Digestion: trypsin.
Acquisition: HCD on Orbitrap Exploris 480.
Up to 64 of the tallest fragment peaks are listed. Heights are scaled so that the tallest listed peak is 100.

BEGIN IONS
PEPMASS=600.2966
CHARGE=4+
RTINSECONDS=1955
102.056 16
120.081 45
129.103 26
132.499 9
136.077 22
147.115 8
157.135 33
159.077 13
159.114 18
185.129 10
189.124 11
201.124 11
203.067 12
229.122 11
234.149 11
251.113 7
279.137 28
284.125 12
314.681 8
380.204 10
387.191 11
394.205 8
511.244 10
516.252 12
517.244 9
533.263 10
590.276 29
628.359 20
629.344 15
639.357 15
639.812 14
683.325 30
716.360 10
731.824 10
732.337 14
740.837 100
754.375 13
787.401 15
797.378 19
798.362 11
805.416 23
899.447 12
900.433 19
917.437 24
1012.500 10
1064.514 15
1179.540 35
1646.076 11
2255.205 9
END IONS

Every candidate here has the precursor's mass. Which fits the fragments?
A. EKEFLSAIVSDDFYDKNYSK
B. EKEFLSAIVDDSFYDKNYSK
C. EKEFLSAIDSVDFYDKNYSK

Answer C: EKEFLSAIDSVDFYDKNYSK. Counting the matched b and y ions gives 13 for A, 11 for B and 15 for C.

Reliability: 99%
Labelled peaks:
a1: 102.06
immonium F: 120.08
y1-H2O: 129.10
immonium Y: 136.08
y1: 147.12
internal-AI-CO: 157.14
internal-SA: 159.08
internal-AI: 185.13
internal-LS: 201.12
internal-DS: 203.07
internal-ID: 229.12
y2: 234.15
b3: 387.19
b7-H2O++: 394.21
y4: 511.24
b4-H2O: 516.25
y9++: 590.28
b5-H2O: 629.34
y5: 639.36
y10++: 639.81
y11++: 683.33
b6-H2O: 716.36
y12-H2O++: 731.82
y12-NH3++: 732.34
y12++: 740.84
y6: 754.38
b7-H2O: 787.40
y13++: 797.38
b7: 805.42
y7-H2O: 899.45
y7-NH3: 900.43
y7: 917.44
y8: 1064.51
y9: 1179.54